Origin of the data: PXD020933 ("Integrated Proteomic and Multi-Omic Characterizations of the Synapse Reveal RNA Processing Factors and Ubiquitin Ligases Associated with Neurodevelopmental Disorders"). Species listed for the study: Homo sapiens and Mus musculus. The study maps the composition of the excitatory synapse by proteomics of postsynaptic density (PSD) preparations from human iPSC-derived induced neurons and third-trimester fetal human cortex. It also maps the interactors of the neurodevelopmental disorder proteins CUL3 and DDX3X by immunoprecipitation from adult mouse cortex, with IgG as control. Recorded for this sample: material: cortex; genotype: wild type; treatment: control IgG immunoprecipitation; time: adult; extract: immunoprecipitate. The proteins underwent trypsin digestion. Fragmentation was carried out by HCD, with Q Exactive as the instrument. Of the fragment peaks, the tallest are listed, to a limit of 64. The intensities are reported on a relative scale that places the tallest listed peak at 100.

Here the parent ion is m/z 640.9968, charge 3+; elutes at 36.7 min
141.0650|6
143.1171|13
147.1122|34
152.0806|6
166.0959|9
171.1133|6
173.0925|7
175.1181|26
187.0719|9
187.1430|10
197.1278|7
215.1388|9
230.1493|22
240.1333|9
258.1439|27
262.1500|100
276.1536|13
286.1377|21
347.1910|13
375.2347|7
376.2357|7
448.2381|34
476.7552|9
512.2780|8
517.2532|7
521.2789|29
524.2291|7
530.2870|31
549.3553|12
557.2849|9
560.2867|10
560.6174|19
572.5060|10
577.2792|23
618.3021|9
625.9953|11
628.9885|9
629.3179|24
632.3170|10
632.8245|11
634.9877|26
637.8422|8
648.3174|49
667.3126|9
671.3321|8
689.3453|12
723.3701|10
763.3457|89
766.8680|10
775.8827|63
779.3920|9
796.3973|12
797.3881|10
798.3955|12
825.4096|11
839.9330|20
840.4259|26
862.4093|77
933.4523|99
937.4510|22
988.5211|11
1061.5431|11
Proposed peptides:
1) TLK[Formyl]GETTTKAVDAETAEK (0.40)
2) [Formyl]-TLKGETTTKAVDAETAEK (0.35)
3) T[Formyl]LKGETTTKAVDAETAEK (0.10)
4) something else (0.15)
The site of the modification is ambiguous.
Protein: Immunoglobulin G-binding protein G (spg, P06654)
Location: 307-324
Organism: Streptococcus sp.
Annotated peaks (top candidate):
ion	m/z
y9	933.45
y7	763.35
y8	862.41
y15^2+	775.88
y6	648.32
y4	448.24
y1	147.11
b10^2+	530.29
b10-H2O^2+	521.28
y2-H2O	258.14
precursor-H2O^3+	634.99
y5	577.28
int TK	230.15
int AVD	286.14
int AV-CO	143.12
y3	347.19
y2	276.15
y12^2+ M+1	632.82
y10	1061.54
b9	988.52
a2	187.14
y15-H2O^2+	766.87
y12^2+	632.32
b5	557.28
int GE	187.07
b15-NH3^2+	779.39
b2	215.14
int TA	173.09
b2-H2O	197.13
int AV	171.11